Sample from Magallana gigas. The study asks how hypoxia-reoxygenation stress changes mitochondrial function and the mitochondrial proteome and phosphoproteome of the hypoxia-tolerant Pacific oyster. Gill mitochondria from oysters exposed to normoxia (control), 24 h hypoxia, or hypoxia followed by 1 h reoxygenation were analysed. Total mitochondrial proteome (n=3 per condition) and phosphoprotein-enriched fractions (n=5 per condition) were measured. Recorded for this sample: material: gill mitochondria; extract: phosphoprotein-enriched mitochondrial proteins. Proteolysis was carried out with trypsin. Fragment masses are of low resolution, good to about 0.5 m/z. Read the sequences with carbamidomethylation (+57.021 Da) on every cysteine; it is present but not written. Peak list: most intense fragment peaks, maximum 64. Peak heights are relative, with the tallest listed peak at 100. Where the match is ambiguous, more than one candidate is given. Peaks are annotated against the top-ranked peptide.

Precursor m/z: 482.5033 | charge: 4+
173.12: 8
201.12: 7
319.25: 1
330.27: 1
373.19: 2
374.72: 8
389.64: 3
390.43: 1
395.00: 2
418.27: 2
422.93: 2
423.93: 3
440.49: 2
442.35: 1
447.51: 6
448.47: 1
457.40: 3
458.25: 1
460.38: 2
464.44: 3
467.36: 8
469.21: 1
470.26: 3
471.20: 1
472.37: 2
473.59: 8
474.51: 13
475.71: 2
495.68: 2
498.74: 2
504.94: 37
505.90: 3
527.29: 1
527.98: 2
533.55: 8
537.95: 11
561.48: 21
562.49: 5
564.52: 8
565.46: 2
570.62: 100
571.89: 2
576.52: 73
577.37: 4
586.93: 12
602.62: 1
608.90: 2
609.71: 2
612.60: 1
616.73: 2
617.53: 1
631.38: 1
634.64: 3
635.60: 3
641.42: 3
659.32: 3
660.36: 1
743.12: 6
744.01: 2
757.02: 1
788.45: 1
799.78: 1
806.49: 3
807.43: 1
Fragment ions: 173.12: a2, 201.12: b2, 460.38: b8 2+, 504.94: y8 2+, 533.55: y13 3+, 561.48: y9 2+, 576.52: y14 3+, 659.32: b6, 660.36: b6 13C, 743.12: y12 2+, 806.49: b7, 807.43: b7 13C
Peptide: TVELDTFLDDKPIQHR (confidence 0.99)
Elemental formula: C85H135N23O28
Calculated mass: 1925.9847 Da
Error: -0.3 ppm
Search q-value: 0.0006
Measured neutral mass: 1925.984 Da
Order not shown by the fragments: T1-V2, D5-T6, D9-R16